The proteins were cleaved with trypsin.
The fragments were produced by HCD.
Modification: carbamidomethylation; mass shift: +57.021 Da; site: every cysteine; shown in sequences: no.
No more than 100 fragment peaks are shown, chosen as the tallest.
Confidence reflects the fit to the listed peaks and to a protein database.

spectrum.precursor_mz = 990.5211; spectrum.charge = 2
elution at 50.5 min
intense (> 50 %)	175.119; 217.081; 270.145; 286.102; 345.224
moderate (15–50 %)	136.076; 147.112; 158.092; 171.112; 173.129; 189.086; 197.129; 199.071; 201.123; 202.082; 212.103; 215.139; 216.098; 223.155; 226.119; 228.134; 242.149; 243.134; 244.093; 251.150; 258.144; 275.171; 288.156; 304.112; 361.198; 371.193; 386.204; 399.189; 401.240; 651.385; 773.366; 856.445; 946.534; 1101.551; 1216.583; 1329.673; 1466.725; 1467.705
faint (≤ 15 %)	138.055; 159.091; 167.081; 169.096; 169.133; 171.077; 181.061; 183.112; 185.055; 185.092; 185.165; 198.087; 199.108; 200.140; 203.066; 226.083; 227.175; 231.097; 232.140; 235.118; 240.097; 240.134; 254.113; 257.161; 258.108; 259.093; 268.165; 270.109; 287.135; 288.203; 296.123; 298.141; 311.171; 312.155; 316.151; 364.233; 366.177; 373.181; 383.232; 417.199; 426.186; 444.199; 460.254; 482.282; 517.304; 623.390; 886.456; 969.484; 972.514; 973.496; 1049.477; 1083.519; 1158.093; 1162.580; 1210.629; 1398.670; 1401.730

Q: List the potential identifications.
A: SSLLLHIDGTSPVAEDIGR
Certainty: very high

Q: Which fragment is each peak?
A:
y1-NH3: 158.092
y1: 175.119
y2: 232.140
PVA internal: 268.165
b3-H2O: 270.145
b3: 288.156
y3: 345.224
LLH internal: 364.233
HID internal: 366.177
b4-H2O: 383.232
b4: 401.240
y4: 460.254
a6: 623.390
b6: 651.385
y8: 856.445
y11: 1101.551
y12: 1216.583
y13: 1329.673
y14: 1466.725

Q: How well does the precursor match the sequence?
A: Taking 990.5235 as the calculated m/z, the error equals -2.4 ppm.

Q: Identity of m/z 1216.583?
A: The peak at m/z 1216.583 belongs to y12, i.e. the last 12 residues (DGTSPVAEDIGR), charge 1+.

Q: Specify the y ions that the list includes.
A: y1, y2, y3, y4, y8, y11, y12, y13 and y14.